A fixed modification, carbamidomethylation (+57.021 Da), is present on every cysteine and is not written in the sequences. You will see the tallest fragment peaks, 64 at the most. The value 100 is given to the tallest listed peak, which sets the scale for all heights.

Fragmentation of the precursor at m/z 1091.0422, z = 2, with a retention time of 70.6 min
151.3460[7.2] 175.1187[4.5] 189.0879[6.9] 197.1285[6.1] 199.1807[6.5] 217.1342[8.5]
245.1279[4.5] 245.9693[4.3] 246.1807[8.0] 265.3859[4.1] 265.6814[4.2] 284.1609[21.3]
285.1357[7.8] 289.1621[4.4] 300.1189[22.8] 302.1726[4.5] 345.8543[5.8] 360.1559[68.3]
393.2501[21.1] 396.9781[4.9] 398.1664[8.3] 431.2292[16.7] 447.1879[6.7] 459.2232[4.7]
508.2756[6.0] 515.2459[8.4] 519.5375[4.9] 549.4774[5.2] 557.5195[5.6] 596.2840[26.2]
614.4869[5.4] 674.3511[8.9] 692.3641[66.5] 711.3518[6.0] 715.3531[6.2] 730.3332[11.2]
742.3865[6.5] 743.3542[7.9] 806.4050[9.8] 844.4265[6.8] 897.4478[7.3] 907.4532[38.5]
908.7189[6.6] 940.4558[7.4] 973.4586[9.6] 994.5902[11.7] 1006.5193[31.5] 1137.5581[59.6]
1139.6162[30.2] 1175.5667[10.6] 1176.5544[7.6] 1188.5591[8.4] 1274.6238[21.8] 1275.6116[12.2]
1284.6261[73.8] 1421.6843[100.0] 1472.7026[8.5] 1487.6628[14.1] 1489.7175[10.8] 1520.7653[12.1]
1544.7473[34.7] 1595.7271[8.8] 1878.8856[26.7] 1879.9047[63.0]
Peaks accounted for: 246.1807 (y2 +VK), 393.2501 (y3 +F), 508.2756 (y4 +D), 692.3641 (y6 +PS), 806.4050 (y7 +N), 907.4532 (y8 +T), 1006.5193 (y9 +V), 1137.5581 (y10 +M), 1284.6261 (y11 +F), 1421.6843 (y12 +H), 711.3518 (y12(2+)), 1520.7653 (y13 +V), 1879.9047 (y16 +PFD), 940.4558 (y16(2+)), 189.0879 (b2 +TS), 302.1726 (b3 +L), 897.4478 (b8), 1175.5667 (b10 +FM), 1274.6238 (b11 +V), 1489.7175 (b13 +TN), 674.3511 (y6-H2O), 284.1609 (b3-H2O), 742.3865 (b7-H2O), 1472.7026 (b13-NH3), 217.1342 (PF-CO internal), 245.1279 (PF internal), 285.1357 (HF internal), 300.1189 (PSD internal), 360.1559 (PFD internal), 447.1879 (PSDF internal), 459.2232 (PFDV internal), 515.2459 (VHFM internal), 596.2840 (PFDVH internal), 743.3542 (PFDVHF internal)
Possible sequences:
1) TSLPFDVHFMVTNPSDFVK (confidence 99%)
Modifications: none
Elemental formula: C101H149N23O29S
Calculated mass: 2180.0612 Da
Explained intensity: 73%
Bonds covered: 13 of 18
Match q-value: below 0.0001
Source protein: Ribulose-phosphate 3-epimerase (rpe, A0A0B7GT17)
Order taken from the database: T1-S2, P4-D6, P14-S15, V18-K19

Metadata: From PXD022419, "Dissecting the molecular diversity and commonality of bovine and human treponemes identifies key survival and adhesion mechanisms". Conditions of this sample: organism: Treponema phagedenis; material: cell pellet. The proteins were cleaved with trypsin. Run on Q Exactive.